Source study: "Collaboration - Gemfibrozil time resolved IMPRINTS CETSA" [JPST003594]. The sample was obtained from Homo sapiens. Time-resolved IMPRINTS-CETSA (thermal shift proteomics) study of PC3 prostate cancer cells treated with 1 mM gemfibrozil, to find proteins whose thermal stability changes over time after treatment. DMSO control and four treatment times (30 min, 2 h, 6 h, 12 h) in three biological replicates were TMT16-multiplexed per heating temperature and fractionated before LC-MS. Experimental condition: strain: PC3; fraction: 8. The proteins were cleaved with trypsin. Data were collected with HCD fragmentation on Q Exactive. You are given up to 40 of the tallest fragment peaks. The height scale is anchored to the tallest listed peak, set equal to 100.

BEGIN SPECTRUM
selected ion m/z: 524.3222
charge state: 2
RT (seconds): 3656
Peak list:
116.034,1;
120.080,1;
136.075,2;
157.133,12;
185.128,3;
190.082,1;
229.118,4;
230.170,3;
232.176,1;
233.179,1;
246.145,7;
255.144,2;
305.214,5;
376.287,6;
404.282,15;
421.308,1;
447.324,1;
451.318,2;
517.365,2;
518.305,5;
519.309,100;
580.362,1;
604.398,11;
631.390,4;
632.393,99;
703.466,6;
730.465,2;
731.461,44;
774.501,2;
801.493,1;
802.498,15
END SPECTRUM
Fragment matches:
  246.145 y2
  404.282 b1
  519.309 b2
  632.393 b3
  731.461 b4
  802.498 b5
  116.034 y1-17
  229.118 y2-17
  376.287 a1
  604.398 a3
  703.466 a4
  774.501 a5
  157.133 internal-AI-28
  185.128 internal-AI
  305.214 intact tag
ID: (tmtpro)-VDIVAIN (prob. 95%)
Chemical formula: C41[13C]7H83N9[15N]2O14
Calculated mass: 1046.6297 Da
Error: +0.2 ppm
Matched intensity: 92%
Bonds covered: 5 of 6
Protein match: Glyceraldehyde-3-phosphate dehydrogenase (GAPDH, P04406)
Residues: 28-34
Organism: Homo sapiens
Neutral mass: 1046.630 Da
Cleavage: one end was not made by the enzyme
Residues the ladder does not order: I6-N7